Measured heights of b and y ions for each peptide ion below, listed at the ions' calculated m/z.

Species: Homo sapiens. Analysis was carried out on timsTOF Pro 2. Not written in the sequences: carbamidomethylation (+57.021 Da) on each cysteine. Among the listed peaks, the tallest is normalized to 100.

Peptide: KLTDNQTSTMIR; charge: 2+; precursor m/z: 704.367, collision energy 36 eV
288.203/20 [y2]
343.234/60 [b3]
419.243/100 [y3]
458.261/22 [b4]
520.291/20 [y4]
572.304/17 [b5]
607.323/94 [y5]
700.362/77 [b6]
708.371/17 [y6]
950.472/38 [y8]
1065.499/51 [y9]
1166.547/55 [y10]
1279.631/77 [y11]

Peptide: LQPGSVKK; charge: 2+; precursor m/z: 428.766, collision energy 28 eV
242.150/34 [b2]
275.208/77 [y2]
374.276/58 [y3]
461.308/38 [y4]
518.330/15 [y5]
615.382/100 [y6]

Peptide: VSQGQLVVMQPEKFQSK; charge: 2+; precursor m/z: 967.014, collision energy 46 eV
234.145/68 [y2]
372.188/57 [b4]
500.246/98 [b5]
509.272/100 [y4]
613.330/83 [b6]
637.367/53 [y5]
712.399/23 [b7]
811.467/23 [b8]
863.462/32 [y7]
991.521/100 [y8]
1122.561/72 [y9]
1221.630/68 [y10]
1320.698/70 [y11]
1433.782/83 [y12]
1618.862/53 [y14]

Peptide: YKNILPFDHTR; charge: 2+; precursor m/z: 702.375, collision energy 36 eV
292.166/25 [b2]
406.208/60 [b3]
413.226/53 [y3]
519.293/35 [b4]
528.253/6 [y4]
632.377/57 [b5]
675.321/6 [y5]
772.374/100 [y6]
885.458/16 [y7]
998.542/31 [y8]
1112.585/35 [y9]
1240.680/39 [y10]

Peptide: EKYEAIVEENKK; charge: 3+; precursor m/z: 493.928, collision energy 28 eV
275.208/76 [y2]
373.706/82 [y6^2]
389.251/94 [y3]
421.208/48 [b3]
603.288/64 [b10^2]
621.288/58 [b5]
647.336/100 [y5]
734.372/84 [b6]
746.404/84 [y6]

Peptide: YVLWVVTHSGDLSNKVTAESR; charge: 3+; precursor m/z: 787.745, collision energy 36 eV
263.139/77 [b2]
376.223/14 [b3]
452.746/76 [y8^2]
462.231/27 [y4]
552.804/65 [y10^2]
562.302/64 [b4]
563.278/25 [y5]
629.317/34 [b11^2]
661.371/69 [b5]
662.347/25 [y6]
682.344/25 [y13^2]
750.874/26 [y14^2]
801.398/56 [y15^2]
850.932/58 [y16^2]
899.978/33 [b16^2]
900.466/31 [y17^2]
904.485/15 [y8]
986.020/12 [b18^2]
991.517/30 [y9]
993.506/60 [y18^2]
998.546/47 [b8]
1050.048/85 [y19^2]
1050.542/100 [b19^2]
1370.710/79 [b12]
1601.788/11 [y15]

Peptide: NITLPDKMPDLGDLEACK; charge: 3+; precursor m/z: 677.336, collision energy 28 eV
228.134/58 [b2]
307.143/26 [y2]
329.182/24 [b3]
378.181/71 [y3]
453.223/40 [y8^2]
620.307/77 [y5]
688.831/38 [y12^2]
746.345/29 [y13^2]
782.441/31 [b7]
792.356/39 [y7]
794.871/36 [y14^2]
851.413/100 [y15^2]
901.937/68 [y16^2]
905.440/9 [y8]
913.481/30 [b8]
942.448/43 [b17^2]
1020.467/21 [y9]
1117.519/12 [y10]
1248.560/10 [y11]

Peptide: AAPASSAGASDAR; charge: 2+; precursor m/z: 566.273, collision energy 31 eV
519.252/66 [y5]
576.274/86 [y6]
647.311/69 [y7]
734.343/39 [y8]
821.375/100 [y9]
892.412/65 [y10]
989.465/65 [y11]